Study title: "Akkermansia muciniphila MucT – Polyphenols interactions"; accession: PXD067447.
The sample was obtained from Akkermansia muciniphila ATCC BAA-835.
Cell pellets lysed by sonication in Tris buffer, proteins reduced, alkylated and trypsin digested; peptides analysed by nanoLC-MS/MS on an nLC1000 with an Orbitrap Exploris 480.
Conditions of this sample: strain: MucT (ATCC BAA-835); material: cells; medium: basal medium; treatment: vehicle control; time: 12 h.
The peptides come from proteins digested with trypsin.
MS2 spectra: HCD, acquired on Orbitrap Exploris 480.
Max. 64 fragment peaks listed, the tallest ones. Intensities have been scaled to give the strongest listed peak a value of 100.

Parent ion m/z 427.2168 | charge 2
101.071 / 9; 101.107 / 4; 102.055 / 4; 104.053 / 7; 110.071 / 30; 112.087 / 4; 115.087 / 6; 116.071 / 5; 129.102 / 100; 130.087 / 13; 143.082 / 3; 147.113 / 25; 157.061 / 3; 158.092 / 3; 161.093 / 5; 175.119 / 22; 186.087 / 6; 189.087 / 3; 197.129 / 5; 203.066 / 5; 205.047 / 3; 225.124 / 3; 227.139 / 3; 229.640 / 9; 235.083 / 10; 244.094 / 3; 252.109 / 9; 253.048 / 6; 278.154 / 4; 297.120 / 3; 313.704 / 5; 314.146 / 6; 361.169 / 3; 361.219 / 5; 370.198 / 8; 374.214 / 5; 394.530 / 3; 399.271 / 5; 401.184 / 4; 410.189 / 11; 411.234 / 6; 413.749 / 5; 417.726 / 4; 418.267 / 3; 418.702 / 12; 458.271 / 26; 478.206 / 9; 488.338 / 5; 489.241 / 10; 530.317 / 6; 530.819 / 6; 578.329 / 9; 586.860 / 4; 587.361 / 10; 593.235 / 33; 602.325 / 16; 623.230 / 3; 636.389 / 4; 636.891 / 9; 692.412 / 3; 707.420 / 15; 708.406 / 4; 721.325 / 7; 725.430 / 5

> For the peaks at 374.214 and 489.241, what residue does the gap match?
The gap amounts to 115.027; the matching residue is aspartate (D) at residue mass 115.027.

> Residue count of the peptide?
It has 7 residues.

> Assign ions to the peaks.
175.119: y1
374.214: y3
489.241: y4
602.325: y5
370.198: y6++
252.109: b2
158.092: y1-NH3
235.083: b2-NH3
418.702: prec-NH3++
101.071: imm(Q)
110.071: imm(H)
112.087: imm(R-NH3)

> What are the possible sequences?
NHLDQAR - 0.99

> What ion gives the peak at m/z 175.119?
m/z: 175.119 | Ion: y1 | Description: the last residue (R), charge 1+